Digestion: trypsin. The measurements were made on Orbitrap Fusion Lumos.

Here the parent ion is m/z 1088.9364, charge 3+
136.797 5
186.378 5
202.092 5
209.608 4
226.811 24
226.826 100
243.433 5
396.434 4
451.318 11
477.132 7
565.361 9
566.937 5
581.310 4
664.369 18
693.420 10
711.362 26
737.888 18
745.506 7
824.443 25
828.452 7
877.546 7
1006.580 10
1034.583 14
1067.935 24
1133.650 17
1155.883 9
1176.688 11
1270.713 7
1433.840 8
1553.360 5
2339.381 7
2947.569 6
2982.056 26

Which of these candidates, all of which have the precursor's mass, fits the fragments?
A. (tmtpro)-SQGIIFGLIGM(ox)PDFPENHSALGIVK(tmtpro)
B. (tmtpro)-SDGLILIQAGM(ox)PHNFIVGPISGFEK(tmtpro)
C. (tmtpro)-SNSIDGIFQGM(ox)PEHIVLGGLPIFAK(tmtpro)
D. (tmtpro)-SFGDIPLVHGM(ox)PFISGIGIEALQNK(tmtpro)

D
b and y ions that find a matching peak: 1 for A, 1 for B, 1 for C and 14 for D.

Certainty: very strong
Labelled peaks:
711.36,b4
824.44,b5
664.37,b10++
737.89,b11++
1133.65,b8
1034.58,b7
1176.69,y8
451.32,y1
693.42,y3
1006.58,y6
565.36,y2
1433.84,y11
1270.71,b9
877.55,y5